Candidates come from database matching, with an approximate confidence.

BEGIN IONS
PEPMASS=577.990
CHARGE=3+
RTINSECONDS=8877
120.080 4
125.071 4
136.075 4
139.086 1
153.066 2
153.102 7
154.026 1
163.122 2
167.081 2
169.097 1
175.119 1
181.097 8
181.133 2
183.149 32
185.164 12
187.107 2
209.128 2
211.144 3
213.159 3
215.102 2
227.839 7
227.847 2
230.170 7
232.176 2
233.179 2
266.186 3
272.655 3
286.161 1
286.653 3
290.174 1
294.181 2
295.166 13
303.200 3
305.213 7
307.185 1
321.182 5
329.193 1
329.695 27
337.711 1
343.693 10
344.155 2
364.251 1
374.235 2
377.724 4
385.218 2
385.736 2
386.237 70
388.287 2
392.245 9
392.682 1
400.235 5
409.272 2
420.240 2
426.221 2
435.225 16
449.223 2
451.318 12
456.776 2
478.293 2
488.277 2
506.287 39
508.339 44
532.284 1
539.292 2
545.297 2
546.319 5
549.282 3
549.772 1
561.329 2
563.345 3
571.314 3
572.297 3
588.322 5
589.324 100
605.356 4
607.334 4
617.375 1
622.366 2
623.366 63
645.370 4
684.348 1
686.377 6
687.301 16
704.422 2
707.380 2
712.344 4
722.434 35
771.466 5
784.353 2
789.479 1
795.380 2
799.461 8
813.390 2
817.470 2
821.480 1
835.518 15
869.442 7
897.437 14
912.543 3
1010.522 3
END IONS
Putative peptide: (tmtpro)-SNT(ph)PILVDGK(tmtpro) (confident, 99%)
Mods: a TMTpro tag on the N-terminus, phosphorylation on T3 and a TMTpro tag on K10; Chemical formula: C61[13C]14H129N14[15N]4O25P; Theoretical neutral mass: 1730.9465 Da; Intensity explained: 59%; Cleavages seen: 9 of 9; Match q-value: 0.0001; Species: Homo sapiens; Measured neutral mass: 1730.948 Da; Order not fixed by the main ion series: none
Assigned peaks:
589.324  b3-H3PO4
623.366  y3
508.339  y2
506.287  b2
722.434  y4
183.149  internal PI-CO
687.301  b3
835.518  y5
897.437  b5
185.164  internal LV-CO
451.318  y1
392.245  b1
799.461  b5-H3PO4
305.213  tag ion
869.442  a5
686.377  b4-H3PO4
605.356  y3-H2O
213.159  internal LV
211.144  internal PI
912.543  b6-H3PO4
1010.522  b6
488.277  b2-H2O
704.422  y4-H2O
784.353  b4
478.293  a2
187.107  internal VD-CO
215.102  internal VD
364.251  a1

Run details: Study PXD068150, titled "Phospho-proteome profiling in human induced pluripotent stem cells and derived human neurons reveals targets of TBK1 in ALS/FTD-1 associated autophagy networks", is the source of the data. The origin of the sample is Homo sapiens. Sample details: method: TMTpro 18-plex, Orbitrap HCD MS2. The peptides come from proteins digested with trypsin. MS2 fragmentation method: HCD.